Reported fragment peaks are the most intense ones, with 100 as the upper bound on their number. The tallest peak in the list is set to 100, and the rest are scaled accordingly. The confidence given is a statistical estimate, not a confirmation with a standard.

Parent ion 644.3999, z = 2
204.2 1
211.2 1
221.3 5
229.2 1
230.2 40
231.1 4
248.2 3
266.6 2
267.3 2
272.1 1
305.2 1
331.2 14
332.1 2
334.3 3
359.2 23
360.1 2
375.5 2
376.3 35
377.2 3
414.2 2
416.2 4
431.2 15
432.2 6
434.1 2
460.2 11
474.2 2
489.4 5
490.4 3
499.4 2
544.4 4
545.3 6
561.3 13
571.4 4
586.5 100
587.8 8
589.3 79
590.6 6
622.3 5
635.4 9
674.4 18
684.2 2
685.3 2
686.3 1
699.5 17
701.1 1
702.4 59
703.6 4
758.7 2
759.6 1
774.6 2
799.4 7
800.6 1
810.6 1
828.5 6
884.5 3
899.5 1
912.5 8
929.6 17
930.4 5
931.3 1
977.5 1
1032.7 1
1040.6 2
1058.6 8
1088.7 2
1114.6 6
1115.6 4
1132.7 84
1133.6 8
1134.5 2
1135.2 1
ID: (tmt)-ETEIPLK(tmt), probability 0.99
Precursor mass error: +0.1 ppm | Intensity explained: 61% | Protein match: Cytochrome P450 3A13 (Cyp3a13, Q64464) | Location: 470-476 | Species: Mus musculus | Stretches of unproven order: none
Peak annotations:
  331.2 a1
  359.2 b1
  360.1 b1 isotope
  376.3 y1
  377.2 y1 isotope
  460.2 b2
  489.4 y2
  561.3 a3
  571.4 b3-H2O
  586.5 y3
  589.3 b3
  635.4 precursor-H2O 2+
  674.4 a4
  699.5 y4
  702.4 b4
  799.4 b5
  800.6 b5 isotope
  828.5 y5
  884.5 a6
  929.6 y6
  930.4 y6 isotope

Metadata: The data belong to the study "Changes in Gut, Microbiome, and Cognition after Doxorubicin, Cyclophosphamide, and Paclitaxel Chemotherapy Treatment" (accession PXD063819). The analysed material came from Mus musculus. The digest was prepared with trypsin. Acquired on Orbitrap Eclipse. Fragment m/z values are accurate only to about 0.5.